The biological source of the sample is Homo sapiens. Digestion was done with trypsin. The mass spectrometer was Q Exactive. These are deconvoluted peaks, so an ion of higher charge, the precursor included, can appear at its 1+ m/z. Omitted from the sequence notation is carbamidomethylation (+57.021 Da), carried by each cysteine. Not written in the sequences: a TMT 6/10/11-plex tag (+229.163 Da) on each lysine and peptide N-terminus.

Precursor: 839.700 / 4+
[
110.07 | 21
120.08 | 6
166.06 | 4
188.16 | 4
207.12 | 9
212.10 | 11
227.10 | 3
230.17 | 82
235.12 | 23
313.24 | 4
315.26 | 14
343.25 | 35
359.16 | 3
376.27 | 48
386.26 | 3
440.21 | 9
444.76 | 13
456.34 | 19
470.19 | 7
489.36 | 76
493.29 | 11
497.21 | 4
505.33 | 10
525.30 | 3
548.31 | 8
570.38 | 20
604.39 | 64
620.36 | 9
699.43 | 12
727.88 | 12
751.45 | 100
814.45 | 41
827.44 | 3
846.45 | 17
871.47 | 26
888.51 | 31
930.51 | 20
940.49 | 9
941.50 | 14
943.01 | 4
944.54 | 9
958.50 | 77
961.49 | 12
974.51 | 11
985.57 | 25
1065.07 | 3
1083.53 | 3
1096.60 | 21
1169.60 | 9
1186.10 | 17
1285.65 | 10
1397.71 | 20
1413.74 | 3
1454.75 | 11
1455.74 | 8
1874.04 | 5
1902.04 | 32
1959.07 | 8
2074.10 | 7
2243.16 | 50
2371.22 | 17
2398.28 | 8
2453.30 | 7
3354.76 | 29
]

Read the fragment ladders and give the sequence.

Neutral precursor mass: 3354.771 Da, from m/z 839.700 at charge 4+.

y series, reading in from the C-terminus, initial value water plus a proton (19.018):
y1 376.27: +357.25 = K(+229.16)
y2 489.36: +113.09 = L/I
y3 604.39: +115.03 = D
y4 751.45: +147.06 = F
y5 888.51: +137.06 = H
y6 985.57: +97.06 = P
y ion 1454.75: +469.18 = residues left unassigned
y ion 1959.07: +504.32 = possibly F + K(+229.16)
y ion 2074.10: +115.03 = D
y ion 2398.28: +324.18 = residues left unassigned
Taking the last y ion from MH+ leaves 957.50 = residues left unassigned

b ladder, read from the N-terminal end, beginning with a proton (1.007):
b1 343.25: +342.24 = L/I with the terminal +229.16
b2 456.34: +113.09 = L/I
b3 570.38: +114.04 = N
b4 699.43: +129.05 = E
b5 814.45: +115.02 = D
b6 871.47: +57.02 = G
b7 958.50: +87.03 = S
b9 1169.60: +211.10 = possibly N + P
b11 1397.71: +228.11 = possibly D + L/I, or E + V, or M + P
b13 1902.04: +504.33 = possibly F + K(+229.16)
b ion 2243.16: +341.12 = residues left unassigned
b ion 2371.22: +128.06 = Q

The complement of y 2074.10 lies 113.09 from b 1169.60: L/I

Sequence with mass gaps: LLNEDGS[gap 211.10]LD[gap 504.33][gap 341.12]QPHFDLK. Mass does not tell L from I, so L stands for either.

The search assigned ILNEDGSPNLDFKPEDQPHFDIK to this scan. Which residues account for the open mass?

Gap 211.10 -> PN (211.096)
Gap 504.33 -> FK[TMT6plex] (504.326)
Gap 341.12 -> PED (341.122)
Total: 3354.770 Da calculated, 3354.771 Da from the precursor.

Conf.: confident, 99%
Marked peaks: 376.27 y1+, 489.36 y2+, 604.39 y3+, 751.45 y4+, 888.51 y5+, 444.76 y5++, 985.57 y6+, 493.29 y6++, 1454.75 y10+, 727.88 y10++, 1959.07 y12+, 2074.10 y13+, 2398.28 y16+, 343.25 b1+, 456.34 b2+, 570.38 b3+, 699.43 b4+, 814.45 b5+, 871.47 b6+, 958.50 b7+, 1169.60 b9+, 1397.71 b11+, 1902.04 b13+, 2243.16 b16+, 2371.22 b17+, 1186.10 b17++, 1096.60 y7-NH3+, 548.31 y7-H2O++, 940.49 b7-H2O+, 943.01 b13-NH3++, 315.26 a1+, 930.51 a7+, 1874.04 a13+, 207.12 internal PH-CO, 212.10 internal PN, 227.10 internal PE, 235.12 internal PH, 440.21 internal PNLD, 470.19 internal PEDQ, 497.21 internal PHFD, 505.33 internal FK, 620.36 internal DFK, 944.54 internal PNLDFK, 110.07 imm. H, 120.08 imm. F, 230.17 tag ion